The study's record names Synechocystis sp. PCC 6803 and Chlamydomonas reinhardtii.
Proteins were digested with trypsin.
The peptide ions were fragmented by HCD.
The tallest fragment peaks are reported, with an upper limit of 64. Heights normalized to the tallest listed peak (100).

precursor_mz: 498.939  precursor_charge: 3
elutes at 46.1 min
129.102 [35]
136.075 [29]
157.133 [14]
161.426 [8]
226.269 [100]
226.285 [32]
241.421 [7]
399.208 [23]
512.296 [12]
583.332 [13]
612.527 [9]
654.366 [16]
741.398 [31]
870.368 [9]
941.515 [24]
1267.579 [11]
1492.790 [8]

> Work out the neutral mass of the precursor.
1493.795 Da, from (m/z − 1.00728) × 3.

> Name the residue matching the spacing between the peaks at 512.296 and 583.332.
A residue mass of 71.037, that of alanine (A), matches the observed gap of 71.036.

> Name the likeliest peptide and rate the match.
KVYYSISAAIHSR (0.99)

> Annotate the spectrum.
399.208: y(3), 512.296: y(4), 583.332: y(5), 654.366: y(6), 741.398: y(7), 941.515: y(9), 136.075: immonium Y

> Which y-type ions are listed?
y3, y4, y5, y6, y7 and y9.

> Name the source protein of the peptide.
40S ribosomal protein S26 (CHLRE_16g682300v5, A0A2K3CV04, Chlamydomonas reinhardtii), residues 70 to 82.

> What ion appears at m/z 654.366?
The annotation at m/z 654.366 is y(6), which stands for the last 6 residues (AAIHSR), charge 1+.